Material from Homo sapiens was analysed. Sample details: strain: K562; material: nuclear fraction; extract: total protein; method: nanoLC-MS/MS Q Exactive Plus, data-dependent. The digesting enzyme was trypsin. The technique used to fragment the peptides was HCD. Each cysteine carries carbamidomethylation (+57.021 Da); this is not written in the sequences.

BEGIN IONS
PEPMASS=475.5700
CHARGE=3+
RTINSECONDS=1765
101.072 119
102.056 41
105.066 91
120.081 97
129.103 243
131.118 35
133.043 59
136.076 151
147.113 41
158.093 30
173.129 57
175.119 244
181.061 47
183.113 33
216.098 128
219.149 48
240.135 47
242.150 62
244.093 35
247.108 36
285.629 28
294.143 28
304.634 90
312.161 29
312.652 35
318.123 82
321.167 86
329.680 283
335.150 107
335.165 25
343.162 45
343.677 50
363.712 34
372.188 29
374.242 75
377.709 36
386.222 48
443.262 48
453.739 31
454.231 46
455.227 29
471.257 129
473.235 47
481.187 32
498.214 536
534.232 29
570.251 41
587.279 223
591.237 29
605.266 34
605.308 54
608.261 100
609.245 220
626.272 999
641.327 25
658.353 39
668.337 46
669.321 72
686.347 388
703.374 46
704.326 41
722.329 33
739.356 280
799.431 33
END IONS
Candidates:
#1 SQKENVLQYCR, 99%
Modifications: only the fixed ones
Mass error: +0.3 ppm
Protein match: Proliferation marker protein Ki-67 (MKI67, P46013)
Order taken from the database: S1-Q2, K3-E4
Peaks accounted for: y1 = 175.119, y2 = 335.150, y3 = 498.214, y4 = 626.272, y5 = 739.356, y9^2 = 605.308, b2 = 216.098, b4 = 473.235, b5 = 587.279, b5^2 = 294.143, b6 = 686.347, b6^2 = 343.677, b7 = 799.431, y1-NH3 = 158.093, y2-NH3 = 318.123, y3-NH3 = 481.187, y4-H2O = 608.261, y4-NH3 = 609.245, y5-NH3 = 722.329, b4-H2O = 455.227, b5-NH3 = 570.251, b5-NH3^2 = 285.629, b6-H2O = 668.337, b6-NH3 = 669.321, b6-NH3^2 = 335.165, a6 = 658.353, int LQ = 242.150, int EN = 244.093, int ENV = 343.162, int KEN = 372.188, int KENV = 471.257, Q immonium = 101.072, E immonium = 102.056, C(cam) immonium = 133.043, Y immonium = 136.076